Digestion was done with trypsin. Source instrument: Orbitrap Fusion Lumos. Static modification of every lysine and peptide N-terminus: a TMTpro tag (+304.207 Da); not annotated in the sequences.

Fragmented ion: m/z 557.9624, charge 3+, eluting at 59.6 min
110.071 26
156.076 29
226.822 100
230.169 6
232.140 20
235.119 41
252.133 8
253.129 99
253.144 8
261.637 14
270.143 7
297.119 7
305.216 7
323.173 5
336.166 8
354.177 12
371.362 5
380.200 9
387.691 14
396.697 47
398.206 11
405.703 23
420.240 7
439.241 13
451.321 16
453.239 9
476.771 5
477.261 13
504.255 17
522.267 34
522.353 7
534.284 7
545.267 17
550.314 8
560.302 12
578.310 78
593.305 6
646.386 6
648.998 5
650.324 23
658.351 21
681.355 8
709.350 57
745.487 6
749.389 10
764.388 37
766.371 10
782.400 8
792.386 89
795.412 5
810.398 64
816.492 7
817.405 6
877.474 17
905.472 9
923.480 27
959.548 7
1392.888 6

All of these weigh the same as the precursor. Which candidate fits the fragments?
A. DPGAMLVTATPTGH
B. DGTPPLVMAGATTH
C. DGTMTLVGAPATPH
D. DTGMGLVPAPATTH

Candidate C.

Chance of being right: 99%
Fragment ions: y2 at 253.129 | b5-H2O at 792.386 | b3 at 578.310 | b5 at 810.398 | b4 at 709.350 | y2-H2O at 235.119 | y5 at 522.267 | y1 at 156.076 | b6 at 923.480 | H immonium at 110.071 | y7 at 650.324 | y5-H2O at 504.255 | y5++ at 261.637 | b2 at 477.261 | y3 at 354.177 | b3-H2O at 560.302 | y8 at 749.389 | b6-H2O at 905.472 | a5 at 782.400 | a4 at 681.355 | y3-H2O at 336.166 | a3 at 550.314 | internal-PAT-H2O at 252.133 | b1 at 420.240 | intact tag at 305.216 | internal-PAT at 270.143 | y6 at 593.305